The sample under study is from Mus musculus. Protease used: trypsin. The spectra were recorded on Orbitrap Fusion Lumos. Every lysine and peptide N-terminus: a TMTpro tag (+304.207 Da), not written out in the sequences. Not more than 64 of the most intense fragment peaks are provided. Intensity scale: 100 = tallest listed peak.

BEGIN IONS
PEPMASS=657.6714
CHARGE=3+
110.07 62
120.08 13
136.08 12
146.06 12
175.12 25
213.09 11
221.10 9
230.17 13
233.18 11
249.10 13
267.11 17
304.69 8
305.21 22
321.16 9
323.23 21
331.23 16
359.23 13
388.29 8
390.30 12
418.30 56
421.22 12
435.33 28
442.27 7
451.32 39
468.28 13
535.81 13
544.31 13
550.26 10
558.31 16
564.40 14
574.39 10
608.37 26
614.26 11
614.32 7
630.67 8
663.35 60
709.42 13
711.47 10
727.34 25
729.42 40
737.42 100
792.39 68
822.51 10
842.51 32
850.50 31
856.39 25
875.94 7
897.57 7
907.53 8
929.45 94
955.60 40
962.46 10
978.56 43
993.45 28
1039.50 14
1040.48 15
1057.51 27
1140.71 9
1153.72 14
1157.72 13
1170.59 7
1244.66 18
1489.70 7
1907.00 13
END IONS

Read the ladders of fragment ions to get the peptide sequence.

A precursor at m/z 657.6714 with charge 3+ means a neutral mass of 1969.992 Da.

Series: y; read from: C-terminus; start: water plus a proton (19.018):
y1 175.12: +156.10 = R
y(n) 614.26: +439.14 = an unresolved gap
y(n) 727.34: +113.08 = L/I
y(n) 856.39: +129.05 = E
y(n) 993.45: +137.06 = H
Delta (MH+ - last y): 977.55 = an unresolved gap

Take a proton (1.007) as the start and read the b series from the N-terminus:
b1 418.30: +417.29 = L/I with the terminal +304.21
b2 608.37: +190.07 = W(+3.99)
b3 737.42: +129.05 = E
b4 850.50: +113.08 = L/I
b5 978.56: +128.06 = Q
b7 1244.66: +266.10 = a gap that fits E + H (order open)

Reading, N- to C-terminus: LW(kyn)ELQHEL<gap 439.14>R (unresolved stretches are given as masses). L stands for leucine or isoleucine, which have the same mass.

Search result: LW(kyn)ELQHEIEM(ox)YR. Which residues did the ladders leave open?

Gap 439.14 -> EM(ox)Y (439.141)
Peptide mass: 1969.989 Da (calculated).

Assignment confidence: 0.90
Annotation: 110.07 -> immonium H, 136.08 -> immonium Y, 175.12 -> y(1), 305.21 -> intact tag, 321.16 -> y(2)-NH3, 390.30 -> a(1), 418.30 -> b(1), 421.22 -> y(3)-CH4SO, 550.26 -> y(4)-CH4SO, 558.31 -> b(6)(2+), 608.37 -> b(2), 614.26 -> y(4), 614.32 -> b(7)-NH3(2+), 663.35 -> y(5)-CH4SO, 709.42 -> a(3), 727.34 -> y(5), 737.42 -> b(3), 792.39 -> y(6)-CH4SO, 822.51 -> a(4), 850.50 -> b(4), 856.39 -> y(6), 929.45 -> y(7)-CH4SO, 978.56 -> b(5), 993.45 -> y(7), 1057.51 -> y(8)-CH4SO, 1170.59 -> y(9)-CH4SO, 1244.66 -> b(7), 1489.70 -> y(11)-CH4SO